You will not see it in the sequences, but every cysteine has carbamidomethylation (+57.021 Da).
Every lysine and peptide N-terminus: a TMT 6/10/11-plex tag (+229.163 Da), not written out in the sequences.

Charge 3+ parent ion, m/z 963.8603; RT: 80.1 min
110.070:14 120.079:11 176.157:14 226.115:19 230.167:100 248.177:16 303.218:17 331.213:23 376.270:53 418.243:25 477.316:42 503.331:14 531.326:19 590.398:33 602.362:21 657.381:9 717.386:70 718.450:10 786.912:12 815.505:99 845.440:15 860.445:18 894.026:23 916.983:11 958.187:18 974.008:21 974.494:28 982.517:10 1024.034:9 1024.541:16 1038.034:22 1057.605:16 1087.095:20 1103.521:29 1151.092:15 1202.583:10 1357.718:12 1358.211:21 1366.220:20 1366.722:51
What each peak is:
- 120.079: Imm-F
- 226.115: int(QP)
- 230.167: cleaved tag
- 303.218: a1
- 331.213: b1
- 376.270: y1
- 418.243: b2
- 477.316: y2
- 503.331: a3
- 531.326: b3
- 590.398: y3
- 602.362: b4
- 717.386: b5
- 718.450: y4
- 786.912: b12²⁺
- 815.505: y5
- 845.440: b6
- 860.445: b13²⁺
- 894.026: y13²⁺
- 916.983: b14²⁺
- 958.187: parent-NH3³⁺
- 974.008: b15²⁺
- 1038.034: b16²⁺
- 1057.605: y7
- 1087.095: y16²⁺
- 1103.521: b8
- 1202.583: b9
Hits: {"TSLADQEEVRTIFINQPQLTK": "99%"}
Calculated monoisotopic mass: 2888.6013 Da; Error: -14.6 ppm; Explained intensity: 77%; Bond coverage: 17 of 20; Source protein: Phospholipid-transporting ATPase IA (Atp8a1, P70704); Residues: 28-48; Taxon: Mus musculus; Residues the ladder does not order: R10-I12

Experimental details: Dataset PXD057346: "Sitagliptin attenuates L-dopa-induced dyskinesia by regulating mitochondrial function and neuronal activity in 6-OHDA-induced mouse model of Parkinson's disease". The biological material was derived from Mus musculus. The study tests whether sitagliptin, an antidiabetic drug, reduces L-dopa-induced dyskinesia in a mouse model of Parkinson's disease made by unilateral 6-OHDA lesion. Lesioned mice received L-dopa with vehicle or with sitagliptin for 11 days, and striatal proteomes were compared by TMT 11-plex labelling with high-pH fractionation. Sample details: run type: fraction series; material: striatum; mixed conditions: vehicle + L-dopa and sitagliptin + L-dopa; fraction: fraction 07. Protein digestion was performed with trypsin. The peptide ions were fragmented by HCD; the mass spectrometer was Orbitrap Exploris 240.